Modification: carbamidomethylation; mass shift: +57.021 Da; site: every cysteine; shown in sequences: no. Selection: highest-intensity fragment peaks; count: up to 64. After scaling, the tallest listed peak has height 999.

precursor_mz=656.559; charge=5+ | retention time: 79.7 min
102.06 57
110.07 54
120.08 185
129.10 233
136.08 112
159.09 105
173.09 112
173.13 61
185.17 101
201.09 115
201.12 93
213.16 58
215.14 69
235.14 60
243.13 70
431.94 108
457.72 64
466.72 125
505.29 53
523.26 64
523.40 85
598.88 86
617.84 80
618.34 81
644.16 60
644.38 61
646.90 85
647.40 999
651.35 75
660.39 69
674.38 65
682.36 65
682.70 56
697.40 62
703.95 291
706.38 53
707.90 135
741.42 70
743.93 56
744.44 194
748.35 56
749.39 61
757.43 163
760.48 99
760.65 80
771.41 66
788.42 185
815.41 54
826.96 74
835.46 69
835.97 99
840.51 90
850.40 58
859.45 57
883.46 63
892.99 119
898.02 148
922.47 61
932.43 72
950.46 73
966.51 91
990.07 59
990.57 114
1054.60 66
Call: LKVSLHEDLGAALM(+15.99)DGVVLCHLVNHIRPR
Estimated confidence: fairly high, 90%
Modifications: oxidation on M14; Elemental formula: C143H240N44O40S2; Calculated monoisotopic mass: 3277.7540 Da; Intensity explained: 20%; From protein: Leucine-rich repeat and calponin homology domain-containing protein 1 (LRCH1, Q9Y2L9); Organism: Homo sapiens; Stretches of unproven order: L1-A12, G16-V17, C20-R29
What each peak is:
m/z 651.35: y10²⁺
m/z 707.90: y11²⁺
m/z 757.43: y12²⁺
m/z 505.29: y12³⁺
m/z 835.46: y14²⁺
m/z 892.99: y15²⁺
m/z 966.51: y16²⁺
m/z 682.36: y17³⁺
m/z 617.84: b12²⁺
m/z 674.38: b13²⁺
m/z 883.46: b17²⁺
m/z 826.96: y14-NH3²⁺
m/z 102.06: immonium E
m/z 110.07: immonium H
m/z 618.34: b12²⁺ iso1
m/z 835.97: y14²⁺ iso1

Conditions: The specimen is from Homo sapiens. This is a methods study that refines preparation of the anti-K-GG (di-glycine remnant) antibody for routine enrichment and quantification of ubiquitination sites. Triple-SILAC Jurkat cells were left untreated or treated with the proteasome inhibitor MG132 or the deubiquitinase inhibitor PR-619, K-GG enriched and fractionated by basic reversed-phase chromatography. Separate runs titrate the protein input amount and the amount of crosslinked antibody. Recorded for this sample: strain: Jurkat; extract: K-GG peptide immunoprecipitation; method: SILAC triple labelling (light/medium/heavy), basic reversed-phase fractionation; fraction: basic reversed-phase fraction 5. Enzymatic digestion was performed using trypsin. MS/MS fragmentation: HCD.